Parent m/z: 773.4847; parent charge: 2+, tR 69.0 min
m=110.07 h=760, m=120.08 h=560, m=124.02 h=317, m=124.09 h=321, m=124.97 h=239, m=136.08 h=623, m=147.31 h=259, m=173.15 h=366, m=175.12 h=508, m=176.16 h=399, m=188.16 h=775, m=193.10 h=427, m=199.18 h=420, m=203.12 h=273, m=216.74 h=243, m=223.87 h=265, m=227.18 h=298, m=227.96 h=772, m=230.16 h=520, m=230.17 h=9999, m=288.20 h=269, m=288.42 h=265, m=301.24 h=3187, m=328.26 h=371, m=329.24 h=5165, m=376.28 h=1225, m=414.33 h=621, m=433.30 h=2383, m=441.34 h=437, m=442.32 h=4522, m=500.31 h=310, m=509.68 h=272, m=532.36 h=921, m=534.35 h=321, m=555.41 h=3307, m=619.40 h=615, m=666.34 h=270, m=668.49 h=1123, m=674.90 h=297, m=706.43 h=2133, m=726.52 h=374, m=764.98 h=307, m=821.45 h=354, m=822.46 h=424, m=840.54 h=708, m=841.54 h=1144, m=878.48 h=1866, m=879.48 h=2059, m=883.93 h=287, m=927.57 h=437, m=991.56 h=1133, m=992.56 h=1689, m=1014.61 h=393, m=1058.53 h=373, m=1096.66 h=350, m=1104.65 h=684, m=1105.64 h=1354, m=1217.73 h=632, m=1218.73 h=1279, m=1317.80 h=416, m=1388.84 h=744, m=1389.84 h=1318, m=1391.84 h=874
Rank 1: (tmt)-VIILGDSSVGK(tmt)
Conf.: very strong
PTMs: a TMT 6/10/11-plex tag on the N-terminus and a TMT 6/10/11-plex tag on K11 | Monoisotopic mass: 1544.9543 Da | Intensity explained: 67% | Bond coverage: 10 of 10 | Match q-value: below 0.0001 | Source protein: Ras-related protein Rab7 (Rab7, O76742) | Neutral mass: 1544.955 Da | Order taken from the database: none
Peak annotations:
ion	m/z
tag ion	230.17
b1	329.24
b2	442.32
b3	555.41
a1	301.24
y2	433.30
y5	706.43
y7 13C	879.48
y7	878.48
y1	376.28
y8	991.56
b4	668.49
y3	532.36
b6	840.54
y9	1104.65
y10	1217.73
a2	414.33
y4	619.40
b7	927.57
internal II-CO	199.18
b8	1014.61
y6	821.45
internal II	227.18

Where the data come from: Taxonomy: Drosophila melanogaster. Sample details: material: embryos; time: 18-24 h after egg laying; extract: anti-HA immunoprecipitation; mixed conditions: BRWD3-HA IP and Oregon-R control IP, 3 replicates each. Proteins were cut into peptides with trypsin. The measurements used Orbitrap Fusion as the mass spectrometer and HCD for fragmentation.